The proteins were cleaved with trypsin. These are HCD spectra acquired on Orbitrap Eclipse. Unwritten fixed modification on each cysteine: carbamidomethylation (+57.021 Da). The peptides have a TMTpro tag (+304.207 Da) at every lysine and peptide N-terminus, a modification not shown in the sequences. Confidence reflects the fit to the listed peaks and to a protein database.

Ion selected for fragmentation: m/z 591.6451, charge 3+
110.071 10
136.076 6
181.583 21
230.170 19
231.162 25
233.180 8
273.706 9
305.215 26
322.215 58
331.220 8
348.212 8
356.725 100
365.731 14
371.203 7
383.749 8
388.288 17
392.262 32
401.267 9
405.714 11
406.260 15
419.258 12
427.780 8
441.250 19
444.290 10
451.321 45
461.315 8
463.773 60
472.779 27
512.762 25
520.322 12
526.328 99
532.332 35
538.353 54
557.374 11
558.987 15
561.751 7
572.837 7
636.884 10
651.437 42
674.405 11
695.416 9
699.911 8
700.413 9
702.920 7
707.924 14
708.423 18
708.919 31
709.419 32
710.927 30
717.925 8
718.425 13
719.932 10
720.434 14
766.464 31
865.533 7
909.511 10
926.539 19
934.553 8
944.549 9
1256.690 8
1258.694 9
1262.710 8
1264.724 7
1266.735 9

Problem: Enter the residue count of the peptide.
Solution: It contains 9 residues.

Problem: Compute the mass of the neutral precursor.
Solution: Result 1771.913 Da; calc: (m/z − 1.00728) × 3.

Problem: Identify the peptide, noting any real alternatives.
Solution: RLS[Phospho]S[Phospho]VDLSK
Reliability: firm, 99%

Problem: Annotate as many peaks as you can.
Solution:
mz,ion
231.162,b1^2
305.215,cleaved tag
322.215,b3-H3PO4^2
371.203,b3^2
405.714,b4-H3PO4^2
451.321,y1
461.315,b1
512.762,b6-H3PO4^2
538.353,y2
557.374,b2-NH3
558.987,precursor-H3PO4^3
561.751,b6^2
651.437,y3
766.464,y4
865.533,y5
934.553,y6-H3PO4

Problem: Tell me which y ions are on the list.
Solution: y1, y2, y3, y4 and y5.